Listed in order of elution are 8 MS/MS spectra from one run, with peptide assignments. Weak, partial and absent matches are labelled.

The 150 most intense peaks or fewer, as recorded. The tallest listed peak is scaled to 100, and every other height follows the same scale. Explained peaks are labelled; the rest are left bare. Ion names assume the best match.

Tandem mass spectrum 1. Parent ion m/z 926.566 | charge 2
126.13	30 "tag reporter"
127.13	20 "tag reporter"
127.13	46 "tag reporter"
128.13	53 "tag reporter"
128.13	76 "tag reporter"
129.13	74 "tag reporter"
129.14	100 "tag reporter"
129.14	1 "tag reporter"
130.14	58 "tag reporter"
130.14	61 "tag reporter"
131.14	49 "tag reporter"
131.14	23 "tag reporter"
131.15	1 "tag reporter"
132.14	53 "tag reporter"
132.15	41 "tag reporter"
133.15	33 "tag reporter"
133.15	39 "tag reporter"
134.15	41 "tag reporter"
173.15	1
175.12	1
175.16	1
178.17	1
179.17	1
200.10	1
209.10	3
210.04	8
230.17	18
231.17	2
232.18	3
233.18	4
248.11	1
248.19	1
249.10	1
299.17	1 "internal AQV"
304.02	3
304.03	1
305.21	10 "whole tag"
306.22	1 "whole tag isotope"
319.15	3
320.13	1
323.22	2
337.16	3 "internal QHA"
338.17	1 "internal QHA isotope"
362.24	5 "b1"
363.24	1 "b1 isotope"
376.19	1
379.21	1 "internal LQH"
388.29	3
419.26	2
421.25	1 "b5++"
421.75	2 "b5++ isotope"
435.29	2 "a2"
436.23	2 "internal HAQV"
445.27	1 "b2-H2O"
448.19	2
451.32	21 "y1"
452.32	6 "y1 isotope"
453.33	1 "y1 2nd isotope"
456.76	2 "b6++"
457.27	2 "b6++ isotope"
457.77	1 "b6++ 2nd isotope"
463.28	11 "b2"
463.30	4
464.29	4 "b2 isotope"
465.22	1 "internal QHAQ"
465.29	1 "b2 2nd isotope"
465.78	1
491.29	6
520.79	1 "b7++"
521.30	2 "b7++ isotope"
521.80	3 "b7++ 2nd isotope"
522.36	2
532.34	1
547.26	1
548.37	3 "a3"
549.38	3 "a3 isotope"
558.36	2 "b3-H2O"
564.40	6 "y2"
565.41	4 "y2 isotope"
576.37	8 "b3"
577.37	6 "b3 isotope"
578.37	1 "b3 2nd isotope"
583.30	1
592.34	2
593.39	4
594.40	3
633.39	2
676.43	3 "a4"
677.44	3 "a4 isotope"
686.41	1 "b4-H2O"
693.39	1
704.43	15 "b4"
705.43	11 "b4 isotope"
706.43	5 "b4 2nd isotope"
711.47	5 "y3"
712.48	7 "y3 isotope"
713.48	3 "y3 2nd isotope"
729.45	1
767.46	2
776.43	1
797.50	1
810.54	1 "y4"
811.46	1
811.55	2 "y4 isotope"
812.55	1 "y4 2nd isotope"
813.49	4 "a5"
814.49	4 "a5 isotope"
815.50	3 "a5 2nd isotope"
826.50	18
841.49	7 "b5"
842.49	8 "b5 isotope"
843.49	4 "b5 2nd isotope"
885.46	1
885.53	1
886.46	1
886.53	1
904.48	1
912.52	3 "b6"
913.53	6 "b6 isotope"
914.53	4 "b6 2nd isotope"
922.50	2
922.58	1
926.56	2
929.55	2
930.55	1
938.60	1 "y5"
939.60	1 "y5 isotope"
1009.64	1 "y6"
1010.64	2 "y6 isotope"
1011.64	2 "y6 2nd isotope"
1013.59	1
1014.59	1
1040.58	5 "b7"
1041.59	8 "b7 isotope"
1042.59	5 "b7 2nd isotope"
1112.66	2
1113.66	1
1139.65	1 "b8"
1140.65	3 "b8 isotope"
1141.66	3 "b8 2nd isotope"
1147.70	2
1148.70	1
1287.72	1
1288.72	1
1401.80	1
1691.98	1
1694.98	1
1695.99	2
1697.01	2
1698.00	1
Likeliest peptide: [TMTpro]-GTLQHAQVFLK[TMTpro] selected as M+2 (0.99)
Calculated mass: 1849.1071 Da | Share of listed intensity explained: 88% | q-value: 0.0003

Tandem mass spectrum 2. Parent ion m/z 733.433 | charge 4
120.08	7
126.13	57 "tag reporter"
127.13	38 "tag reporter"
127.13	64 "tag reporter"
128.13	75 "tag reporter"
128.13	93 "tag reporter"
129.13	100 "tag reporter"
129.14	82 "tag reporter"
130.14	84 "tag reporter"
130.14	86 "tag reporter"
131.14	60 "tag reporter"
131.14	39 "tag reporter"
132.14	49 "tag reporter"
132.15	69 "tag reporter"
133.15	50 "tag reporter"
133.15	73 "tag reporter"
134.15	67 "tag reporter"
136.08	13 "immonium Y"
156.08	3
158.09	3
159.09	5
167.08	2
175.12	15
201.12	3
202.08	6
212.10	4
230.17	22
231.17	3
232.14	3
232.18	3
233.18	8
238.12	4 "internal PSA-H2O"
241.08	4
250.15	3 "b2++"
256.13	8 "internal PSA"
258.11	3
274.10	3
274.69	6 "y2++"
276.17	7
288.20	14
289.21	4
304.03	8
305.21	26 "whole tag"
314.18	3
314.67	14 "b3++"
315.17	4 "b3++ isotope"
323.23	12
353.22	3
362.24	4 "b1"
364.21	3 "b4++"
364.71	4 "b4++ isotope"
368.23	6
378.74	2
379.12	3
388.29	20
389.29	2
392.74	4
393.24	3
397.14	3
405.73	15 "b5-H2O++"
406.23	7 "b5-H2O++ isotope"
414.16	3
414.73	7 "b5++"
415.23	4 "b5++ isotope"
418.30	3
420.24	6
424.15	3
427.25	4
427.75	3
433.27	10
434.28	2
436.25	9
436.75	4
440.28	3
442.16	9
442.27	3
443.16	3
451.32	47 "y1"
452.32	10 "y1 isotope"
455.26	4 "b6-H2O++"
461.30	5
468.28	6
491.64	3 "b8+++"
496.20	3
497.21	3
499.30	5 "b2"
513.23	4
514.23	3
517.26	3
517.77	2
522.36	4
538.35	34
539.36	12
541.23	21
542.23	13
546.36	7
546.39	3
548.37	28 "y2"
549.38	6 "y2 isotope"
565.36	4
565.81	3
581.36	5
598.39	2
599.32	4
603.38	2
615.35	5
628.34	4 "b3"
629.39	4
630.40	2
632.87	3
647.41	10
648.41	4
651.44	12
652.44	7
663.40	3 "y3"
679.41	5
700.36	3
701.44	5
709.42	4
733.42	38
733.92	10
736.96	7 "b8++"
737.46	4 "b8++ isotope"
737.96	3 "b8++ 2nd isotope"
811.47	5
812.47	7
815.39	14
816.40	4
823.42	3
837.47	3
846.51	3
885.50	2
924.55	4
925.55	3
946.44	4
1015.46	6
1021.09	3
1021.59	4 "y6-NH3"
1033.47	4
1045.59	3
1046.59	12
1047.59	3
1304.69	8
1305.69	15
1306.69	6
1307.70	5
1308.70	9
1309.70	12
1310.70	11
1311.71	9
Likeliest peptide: [TMTpro]-GHEVTVLK[TMTpro]PSAYYVLDPK[TMTpro] selected as M+2 (0.99)
Calculated mass: 2927.6942 Da | Share of listed intensity explained: 67% | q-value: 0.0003

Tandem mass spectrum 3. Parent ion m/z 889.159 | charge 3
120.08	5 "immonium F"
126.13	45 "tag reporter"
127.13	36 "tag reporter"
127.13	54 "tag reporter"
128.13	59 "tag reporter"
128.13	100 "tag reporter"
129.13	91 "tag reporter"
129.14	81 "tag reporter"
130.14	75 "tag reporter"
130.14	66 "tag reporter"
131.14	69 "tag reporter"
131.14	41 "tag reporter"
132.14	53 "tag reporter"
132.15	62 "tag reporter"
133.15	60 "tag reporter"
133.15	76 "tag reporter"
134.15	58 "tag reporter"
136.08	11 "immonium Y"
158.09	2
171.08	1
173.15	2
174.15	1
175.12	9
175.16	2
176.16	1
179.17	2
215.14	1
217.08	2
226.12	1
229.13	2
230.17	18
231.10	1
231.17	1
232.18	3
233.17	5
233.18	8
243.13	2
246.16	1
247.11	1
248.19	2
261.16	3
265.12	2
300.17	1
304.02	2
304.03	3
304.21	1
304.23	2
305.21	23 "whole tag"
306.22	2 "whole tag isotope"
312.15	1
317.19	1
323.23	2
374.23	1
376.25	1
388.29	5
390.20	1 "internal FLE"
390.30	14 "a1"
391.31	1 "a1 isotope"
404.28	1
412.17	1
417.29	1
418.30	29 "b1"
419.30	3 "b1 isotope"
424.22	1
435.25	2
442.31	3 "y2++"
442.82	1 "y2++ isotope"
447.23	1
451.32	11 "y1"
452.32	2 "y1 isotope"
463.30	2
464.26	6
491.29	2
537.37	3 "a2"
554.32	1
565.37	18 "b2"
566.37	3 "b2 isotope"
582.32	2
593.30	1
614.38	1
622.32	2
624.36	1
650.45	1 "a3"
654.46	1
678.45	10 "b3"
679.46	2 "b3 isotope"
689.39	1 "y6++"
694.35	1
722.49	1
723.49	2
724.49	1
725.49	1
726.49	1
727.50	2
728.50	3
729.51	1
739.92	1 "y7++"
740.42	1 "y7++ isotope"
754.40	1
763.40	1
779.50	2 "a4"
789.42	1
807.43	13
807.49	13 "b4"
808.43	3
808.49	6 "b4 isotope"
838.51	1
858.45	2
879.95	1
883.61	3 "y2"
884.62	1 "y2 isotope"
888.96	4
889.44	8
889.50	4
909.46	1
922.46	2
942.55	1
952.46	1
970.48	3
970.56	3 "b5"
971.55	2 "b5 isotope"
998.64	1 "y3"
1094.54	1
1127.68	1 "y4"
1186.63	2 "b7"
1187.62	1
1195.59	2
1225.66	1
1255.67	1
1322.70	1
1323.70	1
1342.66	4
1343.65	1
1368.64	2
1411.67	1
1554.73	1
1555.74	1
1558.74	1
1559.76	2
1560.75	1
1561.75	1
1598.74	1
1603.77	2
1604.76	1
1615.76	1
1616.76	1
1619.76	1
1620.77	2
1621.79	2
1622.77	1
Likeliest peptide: [TMTpro]-LFLEYTDTSYEDK[TMTpro]K[TMTpro] selected as M+1 (0.99)
Calculated mass: 2663.4516 Da | Share of listed intensity explained: 85% | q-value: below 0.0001

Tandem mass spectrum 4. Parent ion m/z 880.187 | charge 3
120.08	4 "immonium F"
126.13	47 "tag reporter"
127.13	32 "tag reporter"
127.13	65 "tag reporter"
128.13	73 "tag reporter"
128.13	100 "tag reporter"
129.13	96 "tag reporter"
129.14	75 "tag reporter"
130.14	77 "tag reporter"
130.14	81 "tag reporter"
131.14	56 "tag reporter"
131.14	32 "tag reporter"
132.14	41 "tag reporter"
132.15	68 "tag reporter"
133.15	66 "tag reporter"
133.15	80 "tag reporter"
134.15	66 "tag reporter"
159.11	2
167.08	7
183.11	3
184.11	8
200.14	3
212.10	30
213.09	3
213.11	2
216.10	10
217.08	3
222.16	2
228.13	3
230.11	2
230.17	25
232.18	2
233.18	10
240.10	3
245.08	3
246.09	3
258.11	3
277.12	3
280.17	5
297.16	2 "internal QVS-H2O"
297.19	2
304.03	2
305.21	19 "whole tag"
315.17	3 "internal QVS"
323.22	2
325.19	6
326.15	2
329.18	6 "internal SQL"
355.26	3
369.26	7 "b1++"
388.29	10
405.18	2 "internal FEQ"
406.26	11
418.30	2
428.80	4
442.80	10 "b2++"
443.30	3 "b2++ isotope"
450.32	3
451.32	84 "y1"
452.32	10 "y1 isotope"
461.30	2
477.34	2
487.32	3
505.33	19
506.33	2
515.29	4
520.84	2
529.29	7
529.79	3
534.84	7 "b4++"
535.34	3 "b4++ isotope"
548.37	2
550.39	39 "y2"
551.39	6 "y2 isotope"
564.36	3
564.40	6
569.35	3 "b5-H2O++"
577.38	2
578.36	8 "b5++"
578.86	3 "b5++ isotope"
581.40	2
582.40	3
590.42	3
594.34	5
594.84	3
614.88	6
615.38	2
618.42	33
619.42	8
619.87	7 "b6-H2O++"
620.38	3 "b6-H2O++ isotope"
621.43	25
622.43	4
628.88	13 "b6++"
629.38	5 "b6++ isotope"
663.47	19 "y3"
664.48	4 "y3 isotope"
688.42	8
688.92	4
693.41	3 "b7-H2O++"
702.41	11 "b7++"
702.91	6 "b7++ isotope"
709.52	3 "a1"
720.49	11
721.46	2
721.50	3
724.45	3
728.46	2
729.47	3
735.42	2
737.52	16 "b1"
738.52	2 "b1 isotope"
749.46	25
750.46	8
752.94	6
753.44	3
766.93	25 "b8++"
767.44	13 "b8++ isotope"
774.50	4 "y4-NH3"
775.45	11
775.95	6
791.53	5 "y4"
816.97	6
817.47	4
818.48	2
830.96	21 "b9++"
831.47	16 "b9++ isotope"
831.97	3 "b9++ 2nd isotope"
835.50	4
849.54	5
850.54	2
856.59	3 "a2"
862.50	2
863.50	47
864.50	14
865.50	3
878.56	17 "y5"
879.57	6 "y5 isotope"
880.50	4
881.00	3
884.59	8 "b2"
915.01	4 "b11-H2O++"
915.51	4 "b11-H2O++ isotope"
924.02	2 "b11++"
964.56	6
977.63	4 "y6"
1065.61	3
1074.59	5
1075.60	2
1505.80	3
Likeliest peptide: [TMTpro]-K[TMTpro]FPSSTFEQVSQLVK[TMTpro] selected as M+1 (0.99)
Calculated mass: 2636.5359 Da | Share of listed intensity explained: 73% | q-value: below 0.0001

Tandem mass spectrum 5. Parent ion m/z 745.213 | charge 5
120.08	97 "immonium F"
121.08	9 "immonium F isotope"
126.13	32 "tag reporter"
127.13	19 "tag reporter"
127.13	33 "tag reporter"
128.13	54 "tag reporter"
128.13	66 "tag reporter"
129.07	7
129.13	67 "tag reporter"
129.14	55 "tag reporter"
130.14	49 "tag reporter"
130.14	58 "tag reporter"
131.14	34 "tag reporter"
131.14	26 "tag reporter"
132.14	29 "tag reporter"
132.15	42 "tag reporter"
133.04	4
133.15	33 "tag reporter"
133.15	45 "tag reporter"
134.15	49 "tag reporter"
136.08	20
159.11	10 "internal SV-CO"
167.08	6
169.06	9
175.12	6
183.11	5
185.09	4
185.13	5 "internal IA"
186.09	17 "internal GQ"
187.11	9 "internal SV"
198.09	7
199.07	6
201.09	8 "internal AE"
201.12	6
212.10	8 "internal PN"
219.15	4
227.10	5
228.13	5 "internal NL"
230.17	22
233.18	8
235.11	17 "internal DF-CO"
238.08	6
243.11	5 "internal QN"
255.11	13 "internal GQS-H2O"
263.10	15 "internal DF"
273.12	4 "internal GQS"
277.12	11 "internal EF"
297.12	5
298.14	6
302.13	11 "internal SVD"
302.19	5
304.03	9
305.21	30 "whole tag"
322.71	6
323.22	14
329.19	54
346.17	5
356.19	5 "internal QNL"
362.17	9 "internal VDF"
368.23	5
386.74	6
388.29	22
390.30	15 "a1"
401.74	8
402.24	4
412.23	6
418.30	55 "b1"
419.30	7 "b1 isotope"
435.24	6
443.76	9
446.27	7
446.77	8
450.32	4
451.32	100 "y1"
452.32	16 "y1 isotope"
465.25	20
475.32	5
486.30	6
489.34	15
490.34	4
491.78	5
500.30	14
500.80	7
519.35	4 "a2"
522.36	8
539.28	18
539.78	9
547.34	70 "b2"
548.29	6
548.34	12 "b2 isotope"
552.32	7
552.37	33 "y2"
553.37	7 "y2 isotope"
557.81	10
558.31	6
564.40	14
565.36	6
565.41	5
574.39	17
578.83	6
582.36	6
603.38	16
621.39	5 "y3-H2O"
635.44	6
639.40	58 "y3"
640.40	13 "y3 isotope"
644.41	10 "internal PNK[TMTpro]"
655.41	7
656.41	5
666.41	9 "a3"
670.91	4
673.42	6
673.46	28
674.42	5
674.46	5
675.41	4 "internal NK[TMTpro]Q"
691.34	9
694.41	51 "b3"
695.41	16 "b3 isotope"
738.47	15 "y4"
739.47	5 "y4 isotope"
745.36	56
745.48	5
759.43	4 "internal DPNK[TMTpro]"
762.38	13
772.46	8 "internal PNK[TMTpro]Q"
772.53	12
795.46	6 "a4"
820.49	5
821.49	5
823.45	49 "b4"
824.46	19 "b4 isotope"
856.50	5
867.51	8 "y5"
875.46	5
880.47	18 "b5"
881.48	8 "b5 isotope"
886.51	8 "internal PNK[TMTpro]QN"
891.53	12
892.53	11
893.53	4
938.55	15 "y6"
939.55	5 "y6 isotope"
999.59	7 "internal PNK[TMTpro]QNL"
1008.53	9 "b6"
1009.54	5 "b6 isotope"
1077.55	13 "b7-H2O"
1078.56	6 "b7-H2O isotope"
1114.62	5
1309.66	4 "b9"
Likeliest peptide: [TMTpro]-IEFEGQSVDFVDPNK[TMTpro]QNLIAEVSTK[TMTpro] selected as M+2 (0.90)
Calculated mass: 3719.0239 Da | Share of listed intensity explained: 69% | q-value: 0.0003

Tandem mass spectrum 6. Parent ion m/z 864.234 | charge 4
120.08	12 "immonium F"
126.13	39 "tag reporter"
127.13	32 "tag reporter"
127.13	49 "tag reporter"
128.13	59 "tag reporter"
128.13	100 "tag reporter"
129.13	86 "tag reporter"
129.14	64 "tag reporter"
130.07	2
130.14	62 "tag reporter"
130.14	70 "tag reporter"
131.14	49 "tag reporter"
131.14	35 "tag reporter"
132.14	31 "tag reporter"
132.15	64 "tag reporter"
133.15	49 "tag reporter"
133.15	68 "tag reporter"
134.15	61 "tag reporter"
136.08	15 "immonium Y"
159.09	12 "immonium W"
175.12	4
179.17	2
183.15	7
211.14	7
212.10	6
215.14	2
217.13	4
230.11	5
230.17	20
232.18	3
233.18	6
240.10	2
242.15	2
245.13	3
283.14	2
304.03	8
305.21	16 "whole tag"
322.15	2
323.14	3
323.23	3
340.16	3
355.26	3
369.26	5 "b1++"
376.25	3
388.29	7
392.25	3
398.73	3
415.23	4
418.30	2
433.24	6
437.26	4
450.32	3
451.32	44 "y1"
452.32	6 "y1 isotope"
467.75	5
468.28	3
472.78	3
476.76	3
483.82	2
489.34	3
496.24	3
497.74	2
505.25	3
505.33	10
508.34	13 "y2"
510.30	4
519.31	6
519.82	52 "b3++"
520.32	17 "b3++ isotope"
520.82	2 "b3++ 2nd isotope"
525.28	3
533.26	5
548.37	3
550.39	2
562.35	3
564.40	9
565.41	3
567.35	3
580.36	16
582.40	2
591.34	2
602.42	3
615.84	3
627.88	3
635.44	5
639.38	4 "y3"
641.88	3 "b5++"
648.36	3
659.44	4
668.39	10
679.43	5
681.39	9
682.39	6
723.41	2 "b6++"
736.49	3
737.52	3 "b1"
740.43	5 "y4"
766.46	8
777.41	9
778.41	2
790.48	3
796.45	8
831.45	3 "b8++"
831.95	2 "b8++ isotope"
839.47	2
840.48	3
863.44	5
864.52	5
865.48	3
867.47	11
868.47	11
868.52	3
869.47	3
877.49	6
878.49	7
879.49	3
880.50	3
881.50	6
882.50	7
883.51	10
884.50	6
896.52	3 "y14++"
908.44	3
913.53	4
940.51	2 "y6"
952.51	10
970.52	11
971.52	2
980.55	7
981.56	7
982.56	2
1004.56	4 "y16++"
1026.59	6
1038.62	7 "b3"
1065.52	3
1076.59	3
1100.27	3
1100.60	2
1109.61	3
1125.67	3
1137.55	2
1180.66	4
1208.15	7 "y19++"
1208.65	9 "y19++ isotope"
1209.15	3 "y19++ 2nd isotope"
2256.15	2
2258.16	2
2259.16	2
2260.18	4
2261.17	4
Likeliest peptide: [TMTpro]-K[TMTpro]WDPFYSEILGRPTTLAETMGK[TMTpro] selected as M+1 (0.90)
Calculated mass: 3451.8995 Da | Share of listed intensity explained: 70% | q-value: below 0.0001

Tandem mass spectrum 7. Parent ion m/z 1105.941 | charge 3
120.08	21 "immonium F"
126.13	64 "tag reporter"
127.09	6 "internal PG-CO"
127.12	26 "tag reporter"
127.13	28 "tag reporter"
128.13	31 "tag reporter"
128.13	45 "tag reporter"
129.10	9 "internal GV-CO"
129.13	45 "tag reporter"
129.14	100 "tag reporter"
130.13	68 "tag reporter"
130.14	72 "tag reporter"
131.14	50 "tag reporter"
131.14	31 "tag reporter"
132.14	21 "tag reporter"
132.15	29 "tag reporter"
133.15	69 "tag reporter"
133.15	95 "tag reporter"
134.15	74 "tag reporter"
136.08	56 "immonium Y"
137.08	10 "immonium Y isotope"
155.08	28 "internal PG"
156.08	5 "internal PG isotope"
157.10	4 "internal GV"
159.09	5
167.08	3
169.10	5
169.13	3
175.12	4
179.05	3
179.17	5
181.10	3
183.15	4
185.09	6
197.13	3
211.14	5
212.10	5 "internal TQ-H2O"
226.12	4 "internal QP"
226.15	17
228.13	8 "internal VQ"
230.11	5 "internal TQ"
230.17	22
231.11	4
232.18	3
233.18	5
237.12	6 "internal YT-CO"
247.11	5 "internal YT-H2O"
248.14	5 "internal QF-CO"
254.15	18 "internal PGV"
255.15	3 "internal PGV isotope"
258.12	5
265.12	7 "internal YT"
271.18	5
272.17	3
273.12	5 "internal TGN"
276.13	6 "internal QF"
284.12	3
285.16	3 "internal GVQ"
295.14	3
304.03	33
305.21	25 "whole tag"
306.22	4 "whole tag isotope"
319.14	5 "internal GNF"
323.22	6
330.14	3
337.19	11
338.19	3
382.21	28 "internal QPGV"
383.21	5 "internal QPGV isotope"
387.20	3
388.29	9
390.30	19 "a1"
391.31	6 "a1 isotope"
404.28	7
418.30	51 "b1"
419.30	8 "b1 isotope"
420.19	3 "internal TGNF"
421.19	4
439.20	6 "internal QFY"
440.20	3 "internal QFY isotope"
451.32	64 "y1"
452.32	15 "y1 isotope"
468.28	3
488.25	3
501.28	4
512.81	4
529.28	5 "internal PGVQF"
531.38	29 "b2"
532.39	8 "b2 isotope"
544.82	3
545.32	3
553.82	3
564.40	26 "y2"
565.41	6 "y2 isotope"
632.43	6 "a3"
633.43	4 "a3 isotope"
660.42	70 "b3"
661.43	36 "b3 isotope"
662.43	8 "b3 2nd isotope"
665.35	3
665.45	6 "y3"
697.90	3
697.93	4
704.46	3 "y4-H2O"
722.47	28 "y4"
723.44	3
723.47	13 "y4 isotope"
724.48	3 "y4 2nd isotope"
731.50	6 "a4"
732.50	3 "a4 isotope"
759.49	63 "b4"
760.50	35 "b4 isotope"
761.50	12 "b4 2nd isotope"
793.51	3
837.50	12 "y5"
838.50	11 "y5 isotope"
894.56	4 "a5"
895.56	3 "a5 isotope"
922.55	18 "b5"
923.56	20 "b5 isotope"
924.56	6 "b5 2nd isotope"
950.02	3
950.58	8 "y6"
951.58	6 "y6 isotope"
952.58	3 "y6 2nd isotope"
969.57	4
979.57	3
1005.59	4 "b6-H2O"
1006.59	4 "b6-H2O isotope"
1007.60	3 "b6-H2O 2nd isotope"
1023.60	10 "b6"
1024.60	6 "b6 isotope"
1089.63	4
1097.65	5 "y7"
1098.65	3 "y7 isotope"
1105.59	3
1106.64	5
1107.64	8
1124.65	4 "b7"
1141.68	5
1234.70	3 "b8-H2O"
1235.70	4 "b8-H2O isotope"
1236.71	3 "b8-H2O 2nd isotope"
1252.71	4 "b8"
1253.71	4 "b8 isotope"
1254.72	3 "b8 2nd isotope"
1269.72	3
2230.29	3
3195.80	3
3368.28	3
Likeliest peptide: [TMTpro]-ILEVYTTQPGVQFYTGNFLDGTLK[TMTpro] selected as M+3 (0.90); [TMTpro]-ILEVYTTQPGVQFYTGN[Deamidated]FLDGTLK[TMTpro] selected as M+2 (0.05)
Calculated mass: 3311.7939 Da | Share of listed intensity explained: 87% | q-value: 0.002

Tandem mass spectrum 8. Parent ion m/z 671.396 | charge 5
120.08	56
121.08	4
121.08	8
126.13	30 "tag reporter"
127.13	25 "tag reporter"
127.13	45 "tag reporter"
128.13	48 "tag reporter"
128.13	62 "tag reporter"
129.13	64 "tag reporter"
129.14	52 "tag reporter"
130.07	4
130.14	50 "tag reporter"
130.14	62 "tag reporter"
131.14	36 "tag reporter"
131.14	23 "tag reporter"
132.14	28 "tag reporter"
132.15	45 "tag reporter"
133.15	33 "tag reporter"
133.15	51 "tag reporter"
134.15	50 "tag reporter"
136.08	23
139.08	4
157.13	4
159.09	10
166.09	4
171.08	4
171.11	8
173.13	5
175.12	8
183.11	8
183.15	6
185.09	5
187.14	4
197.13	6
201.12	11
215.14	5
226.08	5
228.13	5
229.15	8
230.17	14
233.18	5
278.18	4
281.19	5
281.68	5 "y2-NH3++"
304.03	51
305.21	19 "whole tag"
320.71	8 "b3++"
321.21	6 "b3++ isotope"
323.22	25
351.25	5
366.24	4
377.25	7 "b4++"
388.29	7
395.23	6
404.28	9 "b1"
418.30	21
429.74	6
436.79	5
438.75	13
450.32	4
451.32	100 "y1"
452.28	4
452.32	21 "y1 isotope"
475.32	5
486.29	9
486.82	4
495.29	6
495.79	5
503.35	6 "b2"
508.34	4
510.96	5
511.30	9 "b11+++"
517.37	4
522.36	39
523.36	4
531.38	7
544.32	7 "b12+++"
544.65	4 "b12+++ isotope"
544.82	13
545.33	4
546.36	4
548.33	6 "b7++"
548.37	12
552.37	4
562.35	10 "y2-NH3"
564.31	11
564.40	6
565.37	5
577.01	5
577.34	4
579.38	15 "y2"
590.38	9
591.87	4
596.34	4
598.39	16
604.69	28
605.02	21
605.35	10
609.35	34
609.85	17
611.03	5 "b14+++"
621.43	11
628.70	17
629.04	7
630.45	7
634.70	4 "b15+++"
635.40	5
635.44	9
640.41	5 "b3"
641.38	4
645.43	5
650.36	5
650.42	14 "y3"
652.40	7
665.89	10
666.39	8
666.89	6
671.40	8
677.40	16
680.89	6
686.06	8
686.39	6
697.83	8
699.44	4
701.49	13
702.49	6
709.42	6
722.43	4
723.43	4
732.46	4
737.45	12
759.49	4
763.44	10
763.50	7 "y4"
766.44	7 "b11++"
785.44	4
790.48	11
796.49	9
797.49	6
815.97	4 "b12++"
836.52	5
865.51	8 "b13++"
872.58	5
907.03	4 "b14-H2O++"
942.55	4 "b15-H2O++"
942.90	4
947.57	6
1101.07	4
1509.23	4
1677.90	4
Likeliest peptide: [TMTpro]-VVHLLNDQ[Deamidated]HLGVVTAATSLITTLAQK[TMTpro] selected as M+1 (0.55); [TMTpro]-VVHLLN[Deamidated]DQHLGVVTAATSLITTLAQK[TMTpro] selected as M+1 (0.35)

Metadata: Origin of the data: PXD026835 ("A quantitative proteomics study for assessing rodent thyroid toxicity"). The sample was taken from Rattus norvegicus. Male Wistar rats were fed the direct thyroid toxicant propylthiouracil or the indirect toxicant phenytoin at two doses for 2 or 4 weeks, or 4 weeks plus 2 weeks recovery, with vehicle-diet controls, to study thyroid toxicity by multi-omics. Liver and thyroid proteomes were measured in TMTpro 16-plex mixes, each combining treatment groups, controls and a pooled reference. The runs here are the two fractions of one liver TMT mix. Conditions of this sample: strain: Wistar (RjHan:WI), male; material: liver; fraction: 1. enzyme=trypsin. MS/MS on Q Exactive HF, fragmentation by HCD.